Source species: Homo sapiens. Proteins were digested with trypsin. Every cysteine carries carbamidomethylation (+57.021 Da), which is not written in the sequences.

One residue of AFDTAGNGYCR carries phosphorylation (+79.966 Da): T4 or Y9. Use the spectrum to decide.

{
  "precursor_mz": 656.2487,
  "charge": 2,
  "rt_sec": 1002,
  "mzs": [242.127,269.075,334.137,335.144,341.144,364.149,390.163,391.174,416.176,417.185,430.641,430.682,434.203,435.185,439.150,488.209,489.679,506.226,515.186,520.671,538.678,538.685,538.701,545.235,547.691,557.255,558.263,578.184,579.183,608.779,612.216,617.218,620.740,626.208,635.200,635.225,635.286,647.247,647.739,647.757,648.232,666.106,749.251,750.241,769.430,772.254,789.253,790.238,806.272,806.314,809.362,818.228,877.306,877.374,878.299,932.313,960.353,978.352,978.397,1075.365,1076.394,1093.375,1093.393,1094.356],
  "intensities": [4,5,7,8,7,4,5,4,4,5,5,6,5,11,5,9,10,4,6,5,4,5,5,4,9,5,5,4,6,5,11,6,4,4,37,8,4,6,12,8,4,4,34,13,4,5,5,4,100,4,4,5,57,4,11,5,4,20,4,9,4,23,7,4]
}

The position is Y9, as in AFDTAGNGY[Phospho]CR. y4 at 635.200, y6 at 806.272 and y7 at 877.306 will fit Y9 but will not fit T4.

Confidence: near certain, 99%
Fragment matches: 806.272 is y6, 877.306 is y7, 635.200 is y4, 749.251 is y5, 1093.375 is y9, 978.352 is y8, 647.739 is precursor-NH3^2, 435.185 is b4, 612.216 is y10-NH3^2, 489.679 is y8^2, 1075.365 is y9-H2O, 488.209 is b5-H2O, 335.144 is y2, 334.137 is b3, 647.247 is precursor-H2O^2, 789.253 is y6-NH3, 430.641 is y7-NH3^2, 417.185 is b4-H2O, 439.150 is y7^2, 960.353 is y8-H2O, 538.678 is y9-NH3^2, 364.149 is int FDT, 506.226 is b5, 578.184 is y3, 545.235 is b6-H2O